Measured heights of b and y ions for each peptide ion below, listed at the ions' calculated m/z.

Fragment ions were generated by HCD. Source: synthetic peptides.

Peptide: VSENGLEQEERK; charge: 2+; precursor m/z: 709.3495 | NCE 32
818.400/1.00 = y6
689.358/0.94 = y5
988.506/0.68 = y8
187.108/0.57 = b2
303.214/0.55 = y2
432.257/0.54 = y3
561.299/0.37 = y4
551.778/0.35 = y9 2+
1102.549/0.30 = y9
931.484/0.29 = y7
494.757/0.26 = y8 2+
659.815/0.26 = y11 2+
147.113/0.20 = y1
616.299/0.16 = y10 2+
487.215/0.15 = b5
316.150/0.11 = b3
430.193/0.11 = b4
1231.591/0.08 = y10
466.246/0.06 = y7 2+
409.704/0.05 = y6 2+

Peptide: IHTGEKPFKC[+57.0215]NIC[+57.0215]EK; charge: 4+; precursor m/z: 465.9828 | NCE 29
598.284/1.00 = y9 2+
537.594/0.69 = y13 3+
583.280/0.69 = y14 3+
251.150/0.58 = b2
399.191/0.51 = y9 3+
538.262/0.48 = b5
436.186/0.42 = y3
438.220/0.27 = b11 3+
549.757/0.23 = y8 2+
823.344/0.17 = y6
549.270/0.14 = y4
147.113/0.13 = y1
476.223/0.13 = y7 2+
755.363/0.12 = y12 2+
663.313/0.11 = y5
352.198/0.09 = b3
503.911/0.08 = y12 3+
805.887/0.08 = y13 2+
951.439/0.08 = y7
662.331/0.07 = y10 2+
656.827/0.05 = b11 2+
666.357/0.05 = b6
276.155/0.04 = y2
409.219/0.04 = b4
412.175/0.04 = y6 2+
441.890/0.04 = y10 3+
572.273/0.04 = b14 3+
1098.507/0.04 = y8
726.852/0.03 = y11 2+
1195.560/0.03 = y9
275.139/0.02 = y4 2+
529.259/0.02 = b13 3+
333.682/0.01 = b6 2+
519.790/0.01 = b9 2+

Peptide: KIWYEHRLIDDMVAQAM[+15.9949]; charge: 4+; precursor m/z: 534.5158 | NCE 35
166.053/1.00 = y1
735.380/0.75 = b11 2+
237.090/0.58 = y2
800.901/0.45 = b12 2+
490.589/0.25 = b11 3+
850.435/0.19 = b13 2+
885.953/0.09 = b14 2+
436.186/0.07 = y4
677.867/0.06 = b10 2+
242.186/0.05 = b2
620.353/0.05 = b9 2+
365.149/0.04 = y3
452.247/0.03 = b10 3+
507.269/0.03 = b7 2+
428.266/0.02 = b3
563.811/0.02 = b8 2+
591.329/0.02 = b4
720.372/0.02 = b5
949.983/0.02 = b15 2+
376.210/0.01 = b8 3+

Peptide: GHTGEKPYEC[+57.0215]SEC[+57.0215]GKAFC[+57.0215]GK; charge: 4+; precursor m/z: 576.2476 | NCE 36
195.088/1.00 = b2
582.270/0.46 = y5
364.165/0.33 = y3
511.233/0.22 = y4
846.844/0.22 = y14 2+
204.134/0.20 = y2
767.387/0.19 = y7
296.135/0.17 = b3
572.250/0.16 = y10 2+
927.418/0.14 = y8
652.265/0.13 = y11 2+
482.199/0.12 = b5
147.113/0.10 = y1
716.786/0.10 = y12 2+
798.318/0.09 = y13 2+
703.301/0.07 = y18 3+
710.365/0.07 = y6
1143.492/0.07 = y10
564.899/0.06 = y14 3+
1303.523/0.06 = y11
610.294/0.05 = b6
1056.460/0.05 = y9
355.686/0.04 = y6 2+
384.197/0.04 = y7 2+
500.230/0.03 = b9 2+
580.245/0.03 = b10 2+
607.597/0.03 = y15 3+
669.618/0.03 = y17 3+
1432.565/0.03 = y12
353.157/0.02 = b4
459.191/0.02 = b12 3+
528.734/0.02 = y9 2+
623.761/0.02 = b11 2+
688.283/0.02 = b12 2+
910.892/0.02 = y15 2+
354.177/0.01 = b7 2+
435.709/0.01 = b8 2+
796.809/0.01 = b14 2+
999.453/0.01 = b9

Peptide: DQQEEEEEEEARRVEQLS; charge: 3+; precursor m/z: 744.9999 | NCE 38
866.903/1.00 = y14 2+
931.424/1.00 = y15 2+
244.093/0.84 = b2
802.382/0.71 = y13 2+
995.453/0.62 = y16 2+
737.860/0.53 = y12 2+
673.339/0.37 = y11 2+
479.775/0.32 = y8 2+
608.818/0.29 = y10 2+
544.296/0.22 = y9 2+
372.151/0.15 = b3
731.405/0.11 = y6
106.050/0.10 = y1
219.134/0.08 = y2
1064.475/0.07 = b17 2+
501.194/0.04 = b4
879.382/0.03 = b14 2+
958.543/0.03 = y8
347.193/0.02 = y3

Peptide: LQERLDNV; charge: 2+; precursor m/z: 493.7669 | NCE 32
745.384/1.00 = y6
873.442/0.52 = y7
755.405/0.44 = b6
869.448/0.41 = b7
242.150/0.22 = b2
118.086/0.19 = y1
616.341/0.15 = y5
527.294/0.12 = b4
232.129/0.07 = y2
378.206/0.05 = b6 2+
640.378/0.04 = b5
435.227/0.03 = b7 2+
371.193/0.02 = b3

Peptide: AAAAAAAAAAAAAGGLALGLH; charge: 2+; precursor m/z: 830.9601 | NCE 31
427.230/1.00 = b6
498.267/1.00 = b7
569.304/0.86 = b8
356.193/0.73 = b5
640.341/0.69 = b9
950.542/0.54 = y11
1021.579/0.49 = y12
711.378/0.47 = b10
879.505/0.46 = y10
1092.616/0.46 = y13
285.156/0.45 = b4
737.430/0.44 = y8
808.468/0.41 = y9
156.077/0.39 = y1
1163.653/0.39 = y14
326.182/0.31 = y3
1234.690/0.29 = y15
782.416/0.27 = b11
214.119/0.25 = b3
439.266/0.24 = y4
510.303/0.24 = y5
1305.727/0.17 = y16
680.409/0.15 = y7
853.453/0.13 = b12
1376.765/0.07 = y17
269.161/0.06 = y2
143.081/0.04 = b2
623.388/0.04 = y6
924.490/0.03 = b13
1038.533/0.02 = b15

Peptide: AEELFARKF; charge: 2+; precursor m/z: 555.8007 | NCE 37
668.388/1.00 = y5
201.087/0.88 = b2
781.472/0.63 = y6
910.515/0.63 = y7
521.319/0.47 = y4
330.130/0.33 = b3
166.086/0.13 = y1
450.282/0.12 = y3
294.181/0.10 = y2
391.240/0.09 = y6 2+
334.698/0.08 = y5 2+
409.214/0.06 = b7 2+
1039.557/0.04 = y8
261.163/0.03 = y4 2+
443.214/0.03 = b4
455.761/0.03 = y7 2+
817.420/0.02 = b7
945.515/0.01 = b8

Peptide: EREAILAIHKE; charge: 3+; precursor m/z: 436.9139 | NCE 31
599.315/1.00 = b5
486.231/0.80 = b4
413.214/0.54 = y3
597.336/0.48 = y5
276.155/0.23 = y2
526.298/0.22 = y4
710.420/0.19 = y6
712.399/0.18 = b6
355.713/0.12 = y6 2+
783.436/0.11 = b7
299.171/0.10 = y5 2+
415.194/0.09 = b3
263.653/0.08 = y4 2+
590.346/0.06 = y10 2+
148.060/0.03 = y1
207.111/0.03 = y3 2+
243.619/0.03 = b4 2+
300.161/0.02 = b5 2+
356.703/0.02 = b6 2+
896.520/0.02 = b8
208.100/0.01 = b3 2+

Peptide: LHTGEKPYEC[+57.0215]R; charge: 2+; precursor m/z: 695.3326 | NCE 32
251.150/1.00 = b2
1139.515/0.77 = y9
724.308/0.56 = y5
638.791/0.42 = y10 2+
1038.467/0.38 = y8
852.403/0.21 = y6
335.150/0.20 = y2
570.261/0.20 = y9 2+
352.198/0.17 = b3
538.262/0.08 = b5
175.119/0.07 = y1
666.357/0.07 = b6
981.446/0.07 = y7
1055.516/0.05 = b9
464.192/0.03 = y3

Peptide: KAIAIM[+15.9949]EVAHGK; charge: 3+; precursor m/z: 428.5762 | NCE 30
497.345/1.00 = b5
412.230/0.67 = y4
640.341/0.64 = y6
384.261/0.60 = b4
511.299/0.46 = y5
341.193/0.41 = y3
787.377/0.28 = y7
204.134/0.27 = y2
394.192/0.18 = y7 2+
773.423/0.14 = b7
313.223/0.12 = b3
322.694/0.11 = b6 2+
450.734/0.10 = y8 2+
486.253/0.09 = y9 2+
644.380/0.09 = b6
971.498/0.08 = y9
147.113/0.06 = y1
542.795/0.06 = y10 2+
578.313/0.06 = y11 2+
900.461/0.05 = y8
200.139/0.04 = b2
206.619/0.04 = y4 2+
387.215/0.02 = b7 2+